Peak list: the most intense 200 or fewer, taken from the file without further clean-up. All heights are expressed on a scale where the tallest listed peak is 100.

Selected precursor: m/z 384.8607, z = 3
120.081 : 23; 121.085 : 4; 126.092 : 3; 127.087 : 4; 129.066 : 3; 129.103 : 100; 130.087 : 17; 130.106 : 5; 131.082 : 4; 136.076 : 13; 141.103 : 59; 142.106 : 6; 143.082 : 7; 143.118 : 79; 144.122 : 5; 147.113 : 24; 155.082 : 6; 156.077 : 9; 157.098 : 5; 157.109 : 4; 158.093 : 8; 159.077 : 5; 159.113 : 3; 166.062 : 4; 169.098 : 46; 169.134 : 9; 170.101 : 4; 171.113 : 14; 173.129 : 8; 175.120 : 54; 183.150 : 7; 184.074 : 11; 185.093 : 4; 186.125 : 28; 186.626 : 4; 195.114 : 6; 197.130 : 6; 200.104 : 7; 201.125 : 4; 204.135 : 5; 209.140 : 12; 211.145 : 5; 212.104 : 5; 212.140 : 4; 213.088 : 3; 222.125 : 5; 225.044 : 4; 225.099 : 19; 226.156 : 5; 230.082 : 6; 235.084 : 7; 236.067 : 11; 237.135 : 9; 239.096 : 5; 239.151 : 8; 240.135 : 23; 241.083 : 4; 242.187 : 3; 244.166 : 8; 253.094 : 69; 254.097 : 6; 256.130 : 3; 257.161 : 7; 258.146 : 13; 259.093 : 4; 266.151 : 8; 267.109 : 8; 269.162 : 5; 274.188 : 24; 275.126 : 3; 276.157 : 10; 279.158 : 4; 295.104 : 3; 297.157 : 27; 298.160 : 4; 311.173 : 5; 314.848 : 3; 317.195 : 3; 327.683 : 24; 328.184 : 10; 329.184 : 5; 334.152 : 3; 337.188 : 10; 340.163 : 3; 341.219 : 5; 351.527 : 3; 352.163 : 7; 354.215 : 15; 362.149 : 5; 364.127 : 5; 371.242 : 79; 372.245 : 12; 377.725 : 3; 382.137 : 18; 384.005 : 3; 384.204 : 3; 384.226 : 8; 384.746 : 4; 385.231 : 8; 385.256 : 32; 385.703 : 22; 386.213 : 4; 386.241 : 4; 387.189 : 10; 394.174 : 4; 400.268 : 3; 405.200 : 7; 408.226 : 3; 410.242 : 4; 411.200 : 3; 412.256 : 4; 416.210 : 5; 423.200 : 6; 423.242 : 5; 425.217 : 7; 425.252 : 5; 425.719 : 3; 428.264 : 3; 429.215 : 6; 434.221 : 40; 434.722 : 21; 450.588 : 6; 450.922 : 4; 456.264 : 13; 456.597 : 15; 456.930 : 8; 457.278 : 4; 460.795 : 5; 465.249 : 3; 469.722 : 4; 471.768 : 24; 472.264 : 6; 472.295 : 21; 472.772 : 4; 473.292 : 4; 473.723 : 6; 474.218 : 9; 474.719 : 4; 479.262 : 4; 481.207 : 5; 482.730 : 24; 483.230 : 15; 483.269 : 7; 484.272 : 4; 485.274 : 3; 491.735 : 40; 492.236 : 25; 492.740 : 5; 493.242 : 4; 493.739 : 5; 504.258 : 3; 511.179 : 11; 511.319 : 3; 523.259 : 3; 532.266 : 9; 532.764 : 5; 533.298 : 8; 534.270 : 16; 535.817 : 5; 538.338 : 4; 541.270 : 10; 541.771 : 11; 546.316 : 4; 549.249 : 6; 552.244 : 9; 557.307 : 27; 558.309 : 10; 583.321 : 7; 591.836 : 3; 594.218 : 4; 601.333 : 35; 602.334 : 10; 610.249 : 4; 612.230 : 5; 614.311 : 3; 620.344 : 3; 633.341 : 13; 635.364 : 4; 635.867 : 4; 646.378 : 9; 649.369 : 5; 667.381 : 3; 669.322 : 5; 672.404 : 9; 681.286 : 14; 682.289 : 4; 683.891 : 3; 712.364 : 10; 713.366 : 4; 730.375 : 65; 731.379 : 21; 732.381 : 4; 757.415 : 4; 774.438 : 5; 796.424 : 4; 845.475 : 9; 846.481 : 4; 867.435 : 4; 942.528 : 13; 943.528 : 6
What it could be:
1. AVDHEETPVR, probability 99%
Modified residues: none | Formula: C48H77N15O18 | Precursor mass error: +2.7 ppm | Bonds covered: 9 of 9 | Precursor neutral mass: 1151.560 Da
Fragment annotation: 143.12 = a2 | 144.12 = a2+i | 157.11 = y1-18 | 158.09 = y1-17 | 171.11 = b2 | 175.12 = y1 | 186.13 = y3^2 | 186.63 = y3^2+i | 212.10 = b4^2 | 257.16 = y2-17 | 258.15 = a3 | 274.19 = y2 | 352.16 = int. VDH | 354.22 = y3-17 | 364.13 = int. DHE-18 | 371.24 = y3 | 372.25 = y3+i | 382.14 = int. DHE | 423.20 = b4 | 425.22 = y7-18^2 | 425.72 = y7-18^2+i | 434.22 = y7^2 | 434.72 = y7^2+i | 481.21 = int. VDHE | 482.73 = y8-18^2 | 483.23 = y8-18^2+i | 491.74 = y8^2 | 492.24 = y8^2+i | 492.74 = y8^2+2i | 493.24 = y8^2+3i | 511.18 = int. DHEE | 532.27 = y9-18^2 | 532.76 = y9-18^2+i | 541.27 = y9^2 | 541.77 = y9^2+i | 552.24 = b5 | 583.32 = y5-18 | 601.33 = y5 | 602.33 = y5+i | 681.29 = b6 | 682.29 = b6+i | 712.36 = y6-18 | 713.37 = y6-18+i | 730.38 = y6 | 731.38 = y6+i | 732.38 = y6+2i | 867.44 = y7

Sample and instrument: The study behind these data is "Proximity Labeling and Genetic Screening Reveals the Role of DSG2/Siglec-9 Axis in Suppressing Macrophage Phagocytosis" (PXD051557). Sample source (organism): Homo sapiens. Experimental condition: strain: A375 melanoma cell line; material: cells; extract: streptavidin enrichment of biotinylated proteins. The protein sample was treated with trypsin for digestion. Instrument used: Q Exactive. Fragmentation used: HCD.